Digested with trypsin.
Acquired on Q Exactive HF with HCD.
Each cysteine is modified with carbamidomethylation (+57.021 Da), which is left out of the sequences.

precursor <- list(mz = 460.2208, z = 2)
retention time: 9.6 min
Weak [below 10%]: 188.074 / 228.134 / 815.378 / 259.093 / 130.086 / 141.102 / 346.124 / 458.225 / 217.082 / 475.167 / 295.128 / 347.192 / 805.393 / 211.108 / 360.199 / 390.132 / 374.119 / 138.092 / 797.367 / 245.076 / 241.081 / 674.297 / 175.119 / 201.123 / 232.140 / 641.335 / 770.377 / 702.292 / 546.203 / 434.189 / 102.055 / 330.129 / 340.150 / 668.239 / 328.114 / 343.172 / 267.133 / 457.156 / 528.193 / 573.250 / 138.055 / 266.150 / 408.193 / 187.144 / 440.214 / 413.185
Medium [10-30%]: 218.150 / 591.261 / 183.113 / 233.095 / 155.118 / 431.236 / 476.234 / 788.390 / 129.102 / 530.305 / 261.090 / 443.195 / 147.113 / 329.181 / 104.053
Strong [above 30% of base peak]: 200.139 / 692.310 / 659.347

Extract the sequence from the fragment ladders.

Precursor m/z 460.2208 at 2+ works out to 918.427 Da neutral mass.

Reading the y ions from the C-terminus, with water plus a proton (19.018) as the start:
y1 147.113: +128.095 = K
y2 218.150: +71.037 = A
y3 347.192: +129.042 = E
y4 476.234: +129.042 = E
y5 591.261: +115.027 = D
y6 692.310: +101.049 = T
y7 805.393: +113.083 = L/I
Gap from the last y ion to MH+: 114.04 = N

For the b series, read from the N-terminus and start from a proton (1.007):
b2 228.134: +227.127 = possibly A + R, or L/I + N, or Q + V (order not shown)
b3 329.181: +101.047 = T
b5 573.250: +244.069 = possibly D + E, or M(+15.99) + P (order not shown)
b6 702.292: +129.042 = E
Remaining mass between the last b ion and MH+ - H2O: 199.13 = possibly A + K (order not shown)

The peptide comes out as NLTDEEAK, calculated mass 918.429 Da. These steps cannot tell L from I.

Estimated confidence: 99%
Fragment annotation: 102.055 imm E | 129.102 y1-H2O | 130.086 y1-NH3 | 147.113 y1 | 200.139 a2 | 201.123 y2-NH3 | 211.108 b2-NH3 | 217.082 TD internal | 218.150 y2 | 228.134 b2 | 241.081 EE-H2O internal | 245.076 DE internal | 259.093 EE internal | 328.114 TDE-H2O internal | 329.181 b3 | 330.129 EEA internal | 346.124 TDE internal | 347.192 y3 | 374.119 DEE internal | 458.225 y4-H2O | 475.167 TDEE internal | 476.234 y4 | 573.250 b5 | 591.261 y5 | 674.297 y6-H2O | 692.310 y6 | 702.292 b6 | 805.393 y7